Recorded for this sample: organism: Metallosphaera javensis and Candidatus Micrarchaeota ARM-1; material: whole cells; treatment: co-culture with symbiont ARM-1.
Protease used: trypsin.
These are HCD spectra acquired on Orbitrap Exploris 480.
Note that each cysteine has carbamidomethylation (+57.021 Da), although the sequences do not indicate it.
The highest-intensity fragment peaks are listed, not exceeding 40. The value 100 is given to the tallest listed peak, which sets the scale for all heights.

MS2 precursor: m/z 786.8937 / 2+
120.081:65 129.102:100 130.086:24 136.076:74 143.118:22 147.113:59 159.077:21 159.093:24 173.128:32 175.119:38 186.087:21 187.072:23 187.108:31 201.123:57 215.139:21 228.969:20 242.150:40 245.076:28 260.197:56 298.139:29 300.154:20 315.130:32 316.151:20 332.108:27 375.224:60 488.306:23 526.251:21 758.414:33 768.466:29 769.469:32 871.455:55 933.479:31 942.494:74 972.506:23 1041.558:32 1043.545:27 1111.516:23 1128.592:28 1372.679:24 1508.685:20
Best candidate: LSDESVAGYYLN[Deamidated]LK, 99%
PTMs: deamidation on N12; Chemical formula: C71H109N15O25; Precursor mass error: +0.6 ppm; Share of listed intensity explained: 57%; Bonds covered: 10 of 13; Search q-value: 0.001; Order taken from the database: L1-S2, G8-Y10
What each peak is: y1 = 147.113, y2 = 260.197, y3 = 375.224, y4 = 488.306, y7 = 871.455, y8 = 942.494, y9 = 1041.558, y10 = 1128.592, b2 = 201.123, b3 = 316.151, y1-H2O = 129.102, y1-NH3 = 130.086, b3-H2O = 298.139, a2 = 173.128, int. SV = 187.108, int. DE = 245.076, int. SDE = 332.108, imm(Y) = 136.076